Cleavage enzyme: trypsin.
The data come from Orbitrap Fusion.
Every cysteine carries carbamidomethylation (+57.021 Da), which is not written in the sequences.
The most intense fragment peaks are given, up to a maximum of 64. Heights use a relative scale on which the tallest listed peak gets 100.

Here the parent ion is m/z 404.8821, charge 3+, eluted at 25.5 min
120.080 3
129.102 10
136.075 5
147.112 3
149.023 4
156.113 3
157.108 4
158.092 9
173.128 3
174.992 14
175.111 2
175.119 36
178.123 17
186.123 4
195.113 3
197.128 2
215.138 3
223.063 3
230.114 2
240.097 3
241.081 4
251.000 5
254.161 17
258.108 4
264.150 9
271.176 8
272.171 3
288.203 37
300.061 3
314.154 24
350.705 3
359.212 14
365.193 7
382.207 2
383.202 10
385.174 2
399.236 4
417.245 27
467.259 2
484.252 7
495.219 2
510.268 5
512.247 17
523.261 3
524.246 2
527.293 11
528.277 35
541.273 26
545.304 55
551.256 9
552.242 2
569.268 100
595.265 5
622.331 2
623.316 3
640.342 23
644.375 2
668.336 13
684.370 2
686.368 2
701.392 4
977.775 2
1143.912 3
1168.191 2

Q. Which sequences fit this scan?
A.
  RPEEGVQELR - 0.99

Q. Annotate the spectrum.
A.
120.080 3 none
129.102 10 none
136.075 5 none
147.112 3 none
149.023 4 none
156.113 3 none
157.108 4 y1-H2O+
158.092 9 y1-NH3+
173.128 3 none
174.992 14 none
175.111 2 none
175.119 36 y1+
178.123 17 none
186.123 4 none
195.113 3 none
197.128 2 none
215.138 3 none
223.063 3 none
230.114 2 internal QE-CO
240.097 3 internal QE-H2O
241.081 4 none
251.000 5 none
254.161 17 b2+
258.108 4 internal QE
264.150 9 y4-H2O++
271.176 8 y2-NH3+
272.171 3 none
288.203 37 y2+
300.061 3 none
314.154 24 none
350.705 3 none
359.212 14 none
365.193 7 b3-H2O+
382.207 2 none
383.202 10 b3+
385.174 2 none
399.236 4 y3-H2O+
417.245 27 y3+
467.259 2 none
484.252 7 a4+
495.219 2 b4-NH3+
510.268 5 none
512.247 17 b4+
523.261 3 none
524.246 2 none
527.293 11 y4-H2O+
528.277 35 y4-NH3+
541.273 26 a5+
545.304 55 y4+
551.256 9 b5-H2O+
552.242 2 b5-NH3+
569.268 100 b5+
595.265 5 none
622.331 2 none
623.316 3 none
640.342 23 a6+
644.375 2 y5+
668.336 13 b6+
684.370 2 y6-NH3+
686.368 2 none
701.392 4 y6+
977.775 2 none
1143.912 3 none
1168.191 2 none

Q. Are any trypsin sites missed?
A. The peptide contains none.

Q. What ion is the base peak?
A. That's b5+ at m/z 569.268, in other words the first 5 residues (RPEEG), charge 1+.

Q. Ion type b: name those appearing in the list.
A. b2, b3, b4, b5 and b6.

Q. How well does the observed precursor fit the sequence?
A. The m/z calculates to 404.8826, so the error is -1.1 ppm.